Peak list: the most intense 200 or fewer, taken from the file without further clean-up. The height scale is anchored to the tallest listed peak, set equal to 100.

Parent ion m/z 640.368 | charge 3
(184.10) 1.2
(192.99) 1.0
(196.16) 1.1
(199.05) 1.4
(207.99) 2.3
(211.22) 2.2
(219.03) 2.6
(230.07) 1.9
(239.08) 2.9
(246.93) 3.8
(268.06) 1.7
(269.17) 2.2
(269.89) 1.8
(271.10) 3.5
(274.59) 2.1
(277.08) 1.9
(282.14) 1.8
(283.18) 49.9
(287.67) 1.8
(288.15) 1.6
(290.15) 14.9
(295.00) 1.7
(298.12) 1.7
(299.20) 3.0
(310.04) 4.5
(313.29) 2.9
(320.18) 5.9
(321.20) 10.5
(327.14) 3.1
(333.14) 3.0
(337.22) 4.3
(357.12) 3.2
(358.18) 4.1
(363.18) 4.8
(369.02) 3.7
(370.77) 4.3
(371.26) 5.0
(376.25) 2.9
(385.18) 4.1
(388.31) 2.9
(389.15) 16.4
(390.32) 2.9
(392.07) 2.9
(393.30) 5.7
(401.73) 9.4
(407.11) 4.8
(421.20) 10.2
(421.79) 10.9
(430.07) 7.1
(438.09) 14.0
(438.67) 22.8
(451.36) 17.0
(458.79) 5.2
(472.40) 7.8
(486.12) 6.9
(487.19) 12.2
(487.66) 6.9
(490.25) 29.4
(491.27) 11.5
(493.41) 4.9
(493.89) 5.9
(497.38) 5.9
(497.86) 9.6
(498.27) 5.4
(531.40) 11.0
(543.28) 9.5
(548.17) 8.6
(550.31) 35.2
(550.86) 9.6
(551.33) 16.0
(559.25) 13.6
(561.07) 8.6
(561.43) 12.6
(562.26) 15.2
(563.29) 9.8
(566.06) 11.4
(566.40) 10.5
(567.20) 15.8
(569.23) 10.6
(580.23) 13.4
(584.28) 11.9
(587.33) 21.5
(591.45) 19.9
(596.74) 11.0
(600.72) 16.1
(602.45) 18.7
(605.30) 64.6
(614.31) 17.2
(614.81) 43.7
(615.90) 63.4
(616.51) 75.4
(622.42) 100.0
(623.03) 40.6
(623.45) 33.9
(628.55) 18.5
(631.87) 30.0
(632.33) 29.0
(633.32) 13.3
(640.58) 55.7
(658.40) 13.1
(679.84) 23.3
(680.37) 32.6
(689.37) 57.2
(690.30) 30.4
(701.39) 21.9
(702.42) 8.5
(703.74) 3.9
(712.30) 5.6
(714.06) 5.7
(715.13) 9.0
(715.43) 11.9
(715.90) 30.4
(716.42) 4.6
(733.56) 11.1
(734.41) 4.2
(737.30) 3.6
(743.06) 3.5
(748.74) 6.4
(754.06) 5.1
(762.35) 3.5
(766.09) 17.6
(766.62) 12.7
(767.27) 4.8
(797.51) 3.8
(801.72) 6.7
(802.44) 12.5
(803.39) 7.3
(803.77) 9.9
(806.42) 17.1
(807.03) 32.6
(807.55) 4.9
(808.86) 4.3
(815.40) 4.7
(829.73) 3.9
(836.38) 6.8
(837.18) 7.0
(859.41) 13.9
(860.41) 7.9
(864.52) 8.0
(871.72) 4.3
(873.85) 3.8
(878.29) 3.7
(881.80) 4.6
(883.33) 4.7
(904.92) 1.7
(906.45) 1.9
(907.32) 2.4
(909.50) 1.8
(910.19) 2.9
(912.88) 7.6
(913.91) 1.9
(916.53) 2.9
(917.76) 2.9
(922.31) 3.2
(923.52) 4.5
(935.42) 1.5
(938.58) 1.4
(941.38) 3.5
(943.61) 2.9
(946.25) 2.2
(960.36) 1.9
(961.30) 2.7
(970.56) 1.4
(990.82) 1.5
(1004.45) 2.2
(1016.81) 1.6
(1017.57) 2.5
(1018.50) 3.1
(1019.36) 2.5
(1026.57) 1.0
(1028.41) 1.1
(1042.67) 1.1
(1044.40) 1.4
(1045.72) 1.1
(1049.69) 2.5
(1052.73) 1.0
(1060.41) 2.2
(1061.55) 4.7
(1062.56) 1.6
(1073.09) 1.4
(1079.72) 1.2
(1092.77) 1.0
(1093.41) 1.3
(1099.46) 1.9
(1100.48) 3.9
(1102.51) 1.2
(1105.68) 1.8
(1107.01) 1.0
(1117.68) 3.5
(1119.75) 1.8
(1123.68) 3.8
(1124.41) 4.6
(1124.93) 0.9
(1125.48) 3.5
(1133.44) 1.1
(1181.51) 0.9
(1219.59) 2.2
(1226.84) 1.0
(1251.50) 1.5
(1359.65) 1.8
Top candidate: [+304.2071]-VVVVTGGGSGIGAATVDR
Posterior probability: 0.99
Other contenders: none found
Molecular formula: C76[13C]7H144N22[15N]2O27 | Theoretical neutral mass: 1918.0808 Da | Matched intensity: 28% | Residues the ladder does not order: V1-V3, T5-G7, G8-S9, D17-R18
Peak labels:
| m/z | ion |
|---|---|
| 290.15 | y2+ |
| 376.25 | a1+ |
| 389.15 | y3+ |
| 390.32 | y3+ isotope |
| 401.73 | y8++ or b5++ |
| 490.25 | y4+ |
| 491.27 | y4+ isotope |
| 543.28 | y5-H2O+ |
| 550.31 | b10-H2O++ or y13-H2O++ |
| 559.25 | y13++ or b10++ |
| 561.43 | y5+ |
| 602.45 | b3+ |
| 614.31 | y6-H2O+ |
| 615.90 | b11++ |
| 632.33 | y6+ |
| 633.32 | y6+ isotope |
| 680.37 | b13++ |
| 689.37 | y7+ |
| 690.30 | y7+ isotope |
| 701.39 | b4+ |
| 702.42 | b4+ isotope |
| 715.90 | b14++ |
| 766.09 | b15++ |
| 802.44 | y8+ |
| 803.39 | y8+ isotope |
| 859.41 | y9+ |
| 860.41 | y9+ isotope |
| 916.53 | b7+ |
| 1117.68 | b10+ |

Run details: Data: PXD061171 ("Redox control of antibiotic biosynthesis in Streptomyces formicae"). This one is from Streptomyces formicae. Recorded for this sample: material: whole-cell biomass; medium: SFM agar; time: 5 days growth. The sample was digested using trypsin. Measured on Orbitrap Eclipse (CID). Low-resolution MS/MS; allow 0.5 m/z on fragment masses.